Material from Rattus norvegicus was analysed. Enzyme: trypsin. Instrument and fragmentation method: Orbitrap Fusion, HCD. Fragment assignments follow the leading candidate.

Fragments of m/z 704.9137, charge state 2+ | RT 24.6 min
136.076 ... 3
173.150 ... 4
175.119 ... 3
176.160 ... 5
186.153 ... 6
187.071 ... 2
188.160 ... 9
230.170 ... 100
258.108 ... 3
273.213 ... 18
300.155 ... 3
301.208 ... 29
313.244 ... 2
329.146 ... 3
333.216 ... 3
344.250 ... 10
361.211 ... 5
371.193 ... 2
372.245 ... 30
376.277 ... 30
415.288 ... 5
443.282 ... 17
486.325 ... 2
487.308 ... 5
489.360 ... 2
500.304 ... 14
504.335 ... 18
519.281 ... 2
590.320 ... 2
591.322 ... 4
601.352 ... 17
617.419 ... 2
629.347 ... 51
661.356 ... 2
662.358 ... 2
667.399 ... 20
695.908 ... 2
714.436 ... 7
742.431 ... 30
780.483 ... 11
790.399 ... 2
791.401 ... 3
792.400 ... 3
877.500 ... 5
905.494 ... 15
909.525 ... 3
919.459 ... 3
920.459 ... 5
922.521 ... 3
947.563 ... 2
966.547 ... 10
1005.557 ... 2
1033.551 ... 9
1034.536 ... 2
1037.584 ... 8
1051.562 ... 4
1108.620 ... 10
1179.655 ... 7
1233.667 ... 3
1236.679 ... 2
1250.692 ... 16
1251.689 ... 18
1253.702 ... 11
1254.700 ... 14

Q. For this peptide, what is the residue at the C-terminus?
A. Lysine (K).

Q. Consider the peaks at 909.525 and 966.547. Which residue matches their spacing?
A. Delta = 57.022; match: glycine (G) (residue mass 57.021).

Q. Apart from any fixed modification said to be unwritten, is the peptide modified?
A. Reportable modification: yes; a TMT 6/10/11-plex tag on the N-terminus and a TMT 6/10/11-plex tag on K9.

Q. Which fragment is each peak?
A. 376.277 y1 +K[+229.1629], 504.335 y2 +Q, 667.399 y3 +Y, 780.483 y4 +L, 909.525 y5 +E, 966.547 y6 +G, 1037.584 y7 +A, 1108.620 y8 +A, 301.208 b1 +[+229.1629]-A, 372.245 b2 +A, 443.282 b3 +A, 500.304 b4 +G, 629.347 b5 +E, 742.431 b6 +L, 905.494 b7 +Y, 1033.551 b8 +Q, 486.325 y2-H2O, 487.308 y2-NH3, 273.213 a1, 344.250 a2, 415.288 a3, 601.352 a5, 714.436 a6, 877.500 a7, 1005.557 a8, 695.908 prec-H2O++, 187.071 GE internal, 258.108 AGE internal, 300.155 GEL internal, 329.146 AAGE internal, 371.193 AGEL internal, 136.076 Y immonium, 230.170 tag ion

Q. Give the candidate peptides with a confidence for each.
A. [+229.1629]-AAAGELYQK[+229.1629] (0.99)

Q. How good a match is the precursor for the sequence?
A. The calculated m/z is 704.9137, so the error is +0.1 ppm.

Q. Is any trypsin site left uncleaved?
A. Count: 0.